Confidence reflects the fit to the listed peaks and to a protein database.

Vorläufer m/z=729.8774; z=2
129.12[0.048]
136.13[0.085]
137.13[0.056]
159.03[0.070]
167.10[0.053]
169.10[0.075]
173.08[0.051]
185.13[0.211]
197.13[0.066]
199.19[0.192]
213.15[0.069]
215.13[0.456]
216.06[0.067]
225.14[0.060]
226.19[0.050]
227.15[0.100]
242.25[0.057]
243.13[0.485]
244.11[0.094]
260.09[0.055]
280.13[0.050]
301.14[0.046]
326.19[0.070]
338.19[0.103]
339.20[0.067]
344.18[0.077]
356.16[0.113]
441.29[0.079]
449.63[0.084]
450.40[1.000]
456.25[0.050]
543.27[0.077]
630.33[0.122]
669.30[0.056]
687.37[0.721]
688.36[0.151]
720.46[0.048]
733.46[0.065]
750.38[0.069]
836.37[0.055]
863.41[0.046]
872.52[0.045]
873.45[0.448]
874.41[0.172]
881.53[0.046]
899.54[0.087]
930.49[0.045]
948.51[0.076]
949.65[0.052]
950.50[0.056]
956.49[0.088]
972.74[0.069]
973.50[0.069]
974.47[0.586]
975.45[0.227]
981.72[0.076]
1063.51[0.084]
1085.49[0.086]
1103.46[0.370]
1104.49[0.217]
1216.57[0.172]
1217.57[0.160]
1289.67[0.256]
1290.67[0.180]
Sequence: ELLETWGSSSAIR(+10.01) (very strong, 99%)
Chemical formula: C57[13C]6H101N13[15N]4O22
Monoisotopic mass: 1457.7390 Da
Matched intensity: 58%
Protein match: Telomere length regulation protein TEL2 homolog (TELO2, Q9Y4R8)
Location: 338-350
Order not fixed by the main ion series: E1-L2, S10-I12
Ion assignments:
| m/z | ion |
|---|---|
| 159.03 | imm(W) |
| 167.10 | y(1)-H2O |
| 185.13 | y(1) |
| 215.13 | a(2) |
| 225.14 | b(2)-H2O |
| 243.13 | b(2) |
| 280.13 | y(2)-H2O |
| 338.19 | b(3)-H2O |
| 344.18 | y(7)++ |
| 356.16 | b(3) |
| 456.25 | y(4) |
| 543.27 | y(5) |
| 630.33 | y(6) |
| 669.30 | y(7)-H2O |
| 687.37 | y(7) |
| 688.36 | y(7) isotope |
| 873.45 | y(8) |
| 874.41 | y(8) isotope |
| 956.49 | y(9)-H2O |
| 974.47 | y(9) |
| 975.45 | y(9) isotope |
| 1085.49 | y(10)-H2O |
| 1103.46 | y(10) |
| 1104.49 | y(10) isotope |
| 1216.57 | y(11) |
| 1217.57 | y(11) isotope |

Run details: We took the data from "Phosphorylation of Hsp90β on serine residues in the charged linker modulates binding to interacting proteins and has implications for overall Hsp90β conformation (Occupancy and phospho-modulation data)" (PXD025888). Source species: Homo sapiens. Instrument for these spectra: Orbitrap Fusion. Fragments were measured at unit resolution, so match them within 0.5 m/z.